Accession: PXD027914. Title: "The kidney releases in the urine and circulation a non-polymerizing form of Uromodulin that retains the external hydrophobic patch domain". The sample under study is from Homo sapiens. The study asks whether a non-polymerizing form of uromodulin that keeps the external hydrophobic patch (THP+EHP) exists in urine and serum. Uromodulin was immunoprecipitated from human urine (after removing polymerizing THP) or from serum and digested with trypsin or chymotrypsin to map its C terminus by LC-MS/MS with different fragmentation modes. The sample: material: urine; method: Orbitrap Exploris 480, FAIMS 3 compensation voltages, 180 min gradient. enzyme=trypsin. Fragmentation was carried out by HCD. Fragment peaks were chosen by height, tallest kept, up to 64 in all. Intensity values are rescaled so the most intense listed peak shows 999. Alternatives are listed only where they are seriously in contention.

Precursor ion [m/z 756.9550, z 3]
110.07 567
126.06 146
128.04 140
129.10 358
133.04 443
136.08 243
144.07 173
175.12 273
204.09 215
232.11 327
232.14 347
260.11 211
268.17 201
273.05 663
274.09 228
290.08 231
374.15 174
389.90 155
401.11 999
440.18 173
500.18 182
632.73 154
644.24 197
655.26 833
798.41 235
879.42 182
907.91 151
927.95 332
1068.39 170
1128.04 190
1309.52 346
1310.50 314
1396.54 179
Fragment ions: 401.11 -> b3, 655.26 -> y11++, 273.05 -> b2, 110.07 -> H immonium, 133.04 -> C(cam) immonium, 232.14 -> y2, 1309.52 -> y11, 232.11 -> internal VC[+57.0215]-CO, 175.12 -> y1, 136.08 -> Y immonium, 260.11 -> internal VC[+57.0215], 500.18 -> b4, 1396.54 -> y12, 374.15 -> internal C[+57.0215]VN, 1068.39 -> y8
Possible sequences:
1) C[+39.9949]EQVC[+57.0215]VNSPGSYTC[+57.0215]HC[+57.0215]DGR, favoured, 75%
2) something else, outside chance, 25%
Neutral mass: 2267.843 Da